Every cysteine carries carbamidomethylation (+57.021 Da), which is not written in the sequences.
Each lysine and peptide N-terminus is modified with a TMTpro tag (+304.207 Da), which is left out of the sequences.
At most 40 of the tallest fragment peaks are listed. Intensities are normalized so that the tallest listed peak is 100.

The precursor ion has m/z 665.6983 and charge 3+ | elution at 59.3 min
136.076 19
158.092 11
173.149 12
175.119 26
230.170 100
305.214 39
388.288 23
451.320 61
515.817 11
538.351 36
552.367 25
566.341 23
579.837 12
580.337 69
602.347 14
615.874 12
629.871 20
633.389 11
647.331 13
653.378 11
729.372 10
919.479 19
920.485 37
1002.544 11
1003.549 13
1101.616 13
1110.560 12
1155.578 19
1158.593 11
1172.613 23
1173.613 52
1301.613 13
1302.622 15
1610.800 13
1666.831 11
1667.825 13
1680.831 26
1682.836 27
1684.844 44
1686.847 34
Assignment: GKQECMDSK (fairly high)
Matched intensity: 16%; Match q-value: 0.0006; Taxon: Homo sapiens; Observed mass: 1994.073 Da; Residues the ladder does not order: G1-M6
Fragment assignments:
m/z 451.320: y1
m/z 538.351: y2
m/z 653.378: y3
m/z 729.372: b7++
m/z 305.214: intact tag

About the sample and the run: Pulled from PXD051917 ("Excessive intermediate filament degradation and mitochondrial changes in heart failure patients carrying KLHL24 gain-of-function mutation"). The material is from Homo sapiens. The study asks how a gain-of-function mutation in the ubiquitin ligase adaptor KLHL24 causes heart failure. It compares patient-derived induced pluripotent stem cell cardiomyocytes carrying the mutation with gene-repaired isogenic controls by TMT proteomics, and patient left ventricle tissue with control tissue by label-free proteomics. Enzyme: trypsin. Measured on Orbitrap Exploris 480 (HCD).